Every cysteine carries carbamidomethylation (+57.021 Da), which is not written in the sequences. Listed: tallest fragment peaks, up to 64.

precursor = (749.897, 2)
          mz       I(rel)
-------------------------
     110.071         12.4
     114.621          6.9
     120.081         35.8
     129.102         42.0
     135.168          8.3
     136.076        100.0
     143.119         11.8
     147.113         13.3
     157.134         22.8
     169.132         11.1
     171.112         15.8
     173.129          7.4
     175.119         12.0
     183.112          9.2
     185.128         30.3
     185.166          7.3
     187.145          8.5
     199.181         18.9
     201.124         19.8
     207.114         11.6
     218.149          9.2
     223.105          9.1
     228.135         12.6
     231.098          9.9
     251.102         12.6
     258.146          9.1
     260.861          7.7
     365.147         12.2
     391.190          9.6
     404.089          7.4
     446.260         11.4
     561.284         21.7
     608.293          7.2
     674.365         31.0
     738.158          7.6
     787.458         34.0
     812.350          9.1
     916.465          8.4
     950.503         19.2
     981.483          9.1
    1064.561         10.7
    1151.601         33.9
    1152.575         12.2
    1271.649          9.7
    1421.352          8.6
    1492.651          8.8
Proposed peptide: LAYSNYLIDEVAK
Match confidence: almost certain, 99%
Explained intensity: 62%
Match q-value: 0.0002
Protein's organism: Anaerostipes caccae
Fragment assignments:
136.08,imm(Y)
129.10,y1-H2O
787.46,y7
1151.60,y10
674.37,y6
185.13,b2
157.13,a2
561.28,y5
201.12,y2-NH3
950.50,y8
171.11,VA internal
147.11,y1
251.10,YS internal
365.15,YSN internal
143.12,VA-CO internal
446.26,y4
1064.56,y9
218.15,y2
223.11,YS-CO internal

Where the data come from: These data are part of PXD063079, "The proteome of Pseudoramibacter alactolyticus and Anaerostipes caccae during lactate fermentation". Species listed for the study: Anaerostipes caccae and Pseudoramibacter alactolyticus. Recorded for this sample: material: cells; time: mid-exponential phase. The protease here was trypsin. Peptides were fragmented with HCD and the spectra were recorded on Q Exactive.